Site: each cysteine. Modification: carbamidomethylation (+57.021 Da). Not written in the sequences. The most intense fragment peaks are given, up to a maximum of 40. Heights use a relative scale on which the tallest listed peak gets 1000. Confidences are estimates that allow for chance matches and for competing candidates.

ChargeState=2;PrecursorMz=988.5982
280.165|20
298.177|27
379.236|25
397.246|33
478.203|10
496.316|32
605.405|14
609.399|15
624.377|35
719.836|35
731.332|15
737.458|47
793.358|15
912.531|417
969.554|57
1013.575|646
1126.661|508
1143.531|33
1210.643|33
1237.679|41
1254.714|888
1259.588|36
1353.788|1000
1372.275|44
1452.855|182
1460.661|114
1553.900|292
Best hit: LIPVTVVQITPNVVTQVR
ID confidence: 0.90
Mods: none
Mass error: -0.6 ppm
Intensity explained: 89%
Bonds covered: 7 of 17
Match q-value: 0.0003
From protein: Large ribosomal subunit protein uL3 (rplC, A0AAI8ZK23)
Residues: 28-45
Species: Clavibacter nebraskensis
Neutral mass: 1975.182 Da
Residues the ladder does not order: L1-V4, P11-R18
Labelled peaks:
280.165|20 int(PVT-H2O)
298.177|27 int(PVT)
379.236|25 unassigned
397.246|33 int(PVTV)
478.203|10 unassigned
496.316|32 int(PVTVV)
605.405|14 b6-H2O
609.399|15 unassigned
624.377|35 unassigned
719.836|35 unassigned
731.332|15 unassigned
737.458|47 unassigned
793.358|15 unassigned
912.531|417 y8
969.554|57 unassigned
1013.575|646 y9
1126.661|508 y10
1143.531|33 unassigned
1210.643|33 unassigned
1237.679|41 y11-NH3
1254.714|888 y11
1259.588|36 unassigned
1353.788|1000 y12
1372.275|44 unassigned
1452.855|182 y13
1460.661|114 unassigned
1553.900|292 y14

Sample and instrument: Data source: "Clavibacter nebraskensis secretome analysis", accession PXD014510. The biological source of the sample is Clavibacter nebraskensis NCPPB 2581. Sample details: material: bacterial secretome; strain: DOAB232 (weakly aggressive); medium: tomato xylem sap (non-host). The proteins had been digested by trypsin. The data come from Q Exactive.